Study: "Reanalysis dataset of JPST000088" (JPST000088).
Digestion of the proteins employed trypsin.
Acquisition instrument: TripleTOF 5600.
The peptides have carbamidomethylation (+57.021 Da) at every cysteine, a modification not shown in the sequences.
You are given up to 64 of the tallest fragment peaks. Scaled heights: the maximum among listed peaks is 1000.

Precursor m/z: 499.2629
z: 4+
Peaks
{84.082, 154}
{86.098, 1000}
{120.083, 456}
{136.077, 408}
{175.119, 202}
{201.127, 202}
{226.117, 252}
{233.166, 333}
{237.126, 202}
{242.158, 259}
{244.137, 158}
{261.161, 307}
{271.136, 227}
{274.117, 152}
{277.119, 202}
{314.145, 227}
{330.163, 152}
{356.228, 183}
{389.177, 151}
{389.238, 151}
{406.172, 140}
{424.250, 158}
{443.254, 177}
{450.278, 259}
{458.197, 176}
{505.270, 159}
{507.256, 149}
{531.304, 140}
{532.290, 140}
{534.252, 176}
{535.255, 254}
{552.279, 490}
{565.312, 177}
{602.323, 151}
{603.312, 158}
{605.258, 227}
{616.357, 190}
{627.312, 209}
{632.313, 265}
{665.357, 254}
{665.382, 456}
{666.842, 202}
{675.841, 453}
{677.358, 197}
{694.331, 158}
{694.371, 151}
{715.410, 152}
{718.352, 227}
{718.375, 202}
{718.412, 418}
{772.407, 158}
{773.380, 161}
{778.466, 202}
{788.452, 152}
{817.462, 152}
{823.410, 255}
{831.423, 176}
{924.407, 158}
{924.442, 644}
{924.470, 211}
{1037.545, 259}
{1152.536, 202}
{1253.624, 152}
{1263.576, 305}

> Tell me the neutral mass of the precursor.
1993.022 Da, where the mass equals 4 times (m/z − 1.00728).

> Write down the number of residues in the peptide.
17 amino acid residues.

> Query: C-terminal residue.
Arginine, written R.

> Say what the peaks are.
86.098 -> immonium L/I; 924.442 -> y7; 120.083 -> immonium F; 675.841 -> y11²⁺; 233.166 -> a2; 261.161 -> b2; 1037.545 -> y8; 450.278 -> y3; 823.410 -> y6; 627.312 -> y10²⁺; 1152.536 -> y9; 175.119 -> y1; 565.312 -> y4; 84.082 -> immonium K-NH3; 1253.624 -> y10

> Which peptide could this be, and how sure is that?
LFVGNLPTDITEEDFKR (confident, 99%)

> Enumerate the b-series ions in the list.
b2.

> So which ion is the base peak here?
The ion immonium L/I gives the peak at m/z 86.098; it corresponds to the immonium ion of leucine or isoleucine.

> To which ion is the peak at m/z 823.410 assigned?
The annotation at m/z 823.410 is y6, which stands for the last 6 residues (EEDFKR), charge 1+.

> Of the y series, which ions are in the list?
y1, y3, y4, y6, y7, y8, y9, y10 and y11.